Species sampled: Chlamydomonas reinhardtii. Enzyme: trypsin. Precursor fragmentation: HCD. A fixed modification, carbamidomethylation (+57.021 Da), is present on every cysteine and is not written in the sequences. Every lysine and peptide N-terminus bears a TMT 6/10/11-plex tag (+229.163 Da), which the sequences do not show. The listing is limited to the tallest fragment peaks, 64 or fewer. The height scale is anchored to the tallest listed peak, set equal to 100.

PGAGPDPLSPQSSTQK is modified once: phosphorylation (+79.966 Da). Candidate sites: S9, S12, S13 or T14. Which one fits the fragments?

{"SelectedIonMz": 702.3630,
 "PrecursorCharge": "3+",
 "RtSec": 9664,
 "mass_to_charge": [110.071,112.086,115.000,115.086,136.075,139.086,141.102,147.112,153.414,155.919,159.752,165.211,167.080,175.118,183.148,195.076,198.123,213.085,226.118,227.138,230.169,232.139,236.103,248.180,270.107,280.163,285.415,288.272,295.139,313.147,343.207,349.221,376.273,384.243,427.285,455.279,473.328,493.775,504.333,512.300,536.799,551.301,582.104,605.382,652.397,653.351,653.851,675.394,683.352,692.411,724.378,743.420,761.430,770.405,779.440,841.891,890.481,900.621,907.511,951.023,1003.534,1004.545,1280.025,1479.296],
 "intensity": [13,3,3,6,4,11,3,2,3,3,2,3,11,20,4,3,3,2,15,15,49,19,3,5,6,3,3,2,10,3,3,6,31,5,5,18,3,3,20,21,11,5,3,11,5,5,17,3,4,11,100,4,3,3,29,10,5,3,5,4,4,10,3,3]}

The observation of y5 at 779.440, y6 at 907.511 and y7 at 1004.545 is consistent with S9 and inconsistent with S12. The observation of y4 at 692.411, y5 at 779.440 and y7 at 1004.545 is consistent with S9 and inconsistent with S13. ion(s): y3 at 605.382, y4 at 692.411 and y5 at 779.440 | fits: S9 | does not fit: T14. The modification is placed on S9, which gives PGAGPDPLS[Phospho]PQSSTQK.

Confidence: near certain, 99%
Annotated peaks:
b6: 724.378
whole tag: 230.169
y1: 376.273
y5: 779.440
b4: 512.300
y2: 504.333
b3: 455.279
internal PQ: 226.118
y3: 605.382
y4: 692.411
y7: 1004.545
internal PQS-H2O: 295.139
internal GPD: 270.107
y6-NH3: 890.481
a3: 427.285
y6: 907.511
b2: 384.243
b9-H3PO4: 1003.534
internal PQ-CO: 198.123
internal PQS: 313.147
y5-H2O: 761.430
y7-H2O 2+: 493.775
internal PD: 213.085